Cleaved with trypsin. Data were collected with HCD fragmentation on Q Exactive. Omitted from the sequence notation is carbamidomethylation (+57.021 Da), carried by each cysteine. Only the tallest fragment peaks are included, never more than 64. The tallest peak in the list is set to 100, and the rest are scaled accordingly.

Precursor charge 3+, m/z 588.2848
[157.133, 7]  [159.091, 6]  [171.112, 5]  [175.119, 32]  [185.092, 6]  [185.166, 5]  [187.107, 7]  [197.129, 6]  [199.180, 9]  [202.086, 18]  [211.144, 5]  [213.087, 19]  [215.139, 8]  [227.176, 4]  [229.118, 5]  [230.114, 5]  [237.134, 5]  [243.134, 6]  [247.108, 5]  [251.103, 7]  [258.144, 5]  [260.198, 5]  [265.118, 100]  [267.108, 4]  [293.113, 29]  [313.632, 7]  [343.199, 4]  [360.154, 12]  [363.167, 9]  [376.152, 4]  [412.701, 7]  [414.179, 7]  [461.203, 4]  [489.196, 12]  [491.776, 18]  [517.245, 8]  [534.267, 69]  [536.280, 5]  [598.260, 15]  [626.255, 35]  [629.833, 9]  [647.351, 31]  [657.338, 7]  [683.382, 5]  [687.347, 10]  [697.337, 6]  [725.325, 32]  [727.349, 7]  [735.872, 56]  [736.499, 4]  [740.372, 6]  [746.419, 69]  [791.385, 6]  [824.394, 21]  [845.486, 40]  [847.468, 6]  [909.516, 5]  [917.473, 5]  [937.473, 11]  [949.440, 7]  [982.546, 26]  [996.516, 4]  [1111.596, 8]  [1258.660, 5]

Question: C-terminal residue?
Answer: R, arginine.

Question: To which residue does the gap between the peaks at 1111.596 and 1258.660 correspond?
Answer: The difference is 147.064, which corresponds to phenylalanine (F), residue mass 147.068.

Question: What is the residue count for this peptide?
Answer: 14 residues.

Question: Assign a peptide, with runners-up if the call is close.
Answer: YEPDFEHVVIPFDR
Confidence in the match: 99%
Runners-up: none

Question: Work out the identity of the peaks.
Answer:
175.119,y(1)
185.092,internal-PD-CO
211.144,internal-IP
213.087,internal-PD
237.134,internal-HV
265.118,a(2)
267.108,internal-EH
293.113,b(2)
360.154,internal-PDF
414.179,internal-FEH
489.196,internal-EPDF
491.776,y(8)++
517.245,y(4)-NH3
534.267,y(4)
626.255,internal-PDFEH
629.833,y(10)++
647.351,y(5)
687.347,y(11)++
725.325,internal-PDFEHV
735.872,y(12)++
746.419,y(6)
791.385,y(13)-H2O++
845.486,y(7)
982.546,y(8)
1111.596,y(9)
1258.660,y(10)

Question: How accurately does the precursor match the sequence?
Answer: The theoretical value, m/z 588.2860, yields a relative error of -2.1 ppm.

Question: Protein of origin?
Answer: 1,4-dihydroxy-6-naphtoate synthase (mqnD, O66654), residues 115 to 128.